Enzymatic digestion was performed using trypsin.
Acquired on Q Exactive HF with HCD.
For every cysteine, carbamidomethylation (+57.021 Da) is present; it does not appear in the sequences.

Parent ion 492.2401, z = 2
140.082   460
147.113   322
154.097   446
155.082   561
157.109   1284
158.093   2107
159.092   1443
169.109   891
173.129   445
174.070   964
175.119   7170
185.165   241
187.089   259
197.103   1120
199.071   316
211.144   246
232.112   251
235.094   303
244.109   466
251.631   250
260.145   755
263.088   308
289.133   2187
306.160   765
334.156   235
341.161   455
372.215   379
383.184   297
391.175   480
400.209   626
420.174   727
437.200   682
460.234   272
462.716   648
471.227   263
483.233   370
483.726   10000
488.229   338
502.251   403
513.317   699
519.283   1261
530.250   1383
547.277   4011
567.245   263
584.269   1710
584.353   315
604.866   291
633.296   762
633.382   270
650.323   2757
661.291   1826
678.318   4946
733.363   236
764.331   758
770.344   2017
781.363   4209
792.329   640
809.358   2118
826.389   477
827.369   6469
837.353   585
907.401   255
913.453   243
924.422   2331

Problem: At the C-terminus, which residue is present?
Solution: R = arginine.

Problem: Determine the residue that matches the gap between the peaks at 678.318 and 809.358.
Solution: The separation is 131.040, consistent with methionine (M) at residue mass 131.040.

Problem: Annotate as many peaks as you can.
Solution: {"y1 +R": 175.119, "y2 +M": 306.160, "y3 +M": 437.200, "y4 +F": 584.269, "y5 +W": 770.344, "y6 +G": 827.369, "b3 +RGW": 400.209, "b4 +F": 547.277, "b5 +M": 678.318, "b6 +M": 809.358, "y1-H2O": 157.109, "y1-NH3": 158.093, "y2-NH3": 289.133, "y3-NH3": 420.174, "y4-NH3": 567.245, "b2-NH3": 197.103, "b3-NH3": 383.184, "b4-NH3": 530.250, "b5-NH3": 661.291, "b6-NH3": 792.329, "a3": 372.215, "a4": 519.283, "a5": 650.323, "a6": 781.363, "parent-H2O 2+": 483.233, "parent-NH3 2+": 483.726, "MM-CO internal": 235.094, "GW internal": 244.109, "MM internal": 263.088, "WF internal": 334.156, "GWF internal": 391.175, "immonium W": 159.092}

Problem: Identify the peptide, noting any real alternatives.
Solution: RGWFMMR [99%]